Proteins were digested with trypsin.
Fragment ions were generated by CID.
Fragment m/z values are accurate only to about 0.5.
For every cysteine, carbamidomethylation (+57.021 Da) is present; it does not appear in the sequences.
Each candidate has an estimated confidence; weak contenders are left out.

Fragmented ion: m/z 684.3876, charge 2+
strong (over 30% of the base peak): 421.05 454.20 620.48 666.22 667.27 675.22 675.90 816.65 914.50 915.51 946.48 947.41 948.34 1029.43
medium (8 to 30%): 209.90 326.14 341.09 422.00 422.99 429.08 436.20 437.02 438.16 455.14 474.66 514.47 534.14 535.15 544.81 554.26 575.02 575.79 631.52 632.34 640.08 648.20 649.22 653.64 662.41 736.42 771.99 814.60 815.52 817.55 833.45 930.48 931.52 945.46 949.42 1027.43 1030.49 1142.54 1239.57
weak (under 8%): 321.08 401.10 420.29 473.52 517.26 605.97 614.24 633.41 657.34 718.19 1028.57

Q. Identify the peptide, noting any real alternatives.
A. KPIDPNAPPPPPK, 99%

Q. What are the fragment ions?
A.
* 321.08 = b3-H2O
* 341.09 = y3
* 420.29 = y4-H2O
* 436.20 = b4-H2O
* 438.16 = y4
* 454.20 = b4
* 455.14 = b4 13C
* 517.26 = y5-H2O
* 535.15 = y5
* 614.24 = y6-H2O
* 620.48 = y12^2
* 632.34 = y6
* 633.41 = y6 13C
* 648.20 = b6-NH3
* 675.22 = p-H2O^2
* 718.19 = b7-H2O
* 736.42 = b7
* 833.45 = b8
* 914.50 = y9
* 915.51 = y9 13C
* 930.48 = b9
* 1027.43 = b10
* 1028.57 = b10 13C
* 1029.43 = y10
* 1030.49 = y10 13C
* 1142.54 = y11
* 1239.57 = y12

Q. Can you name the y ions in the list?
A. y3, y4, y5, y6, y9, y10, y11 and y12.

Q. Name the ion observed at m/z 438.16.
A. m/z 438.16 is y4: the last 4 residues (PPPK), charge 1+.

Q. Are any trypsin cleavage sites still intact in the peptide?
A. None present.

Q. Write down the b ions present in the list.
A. b4, b7, b8, b9 and b10.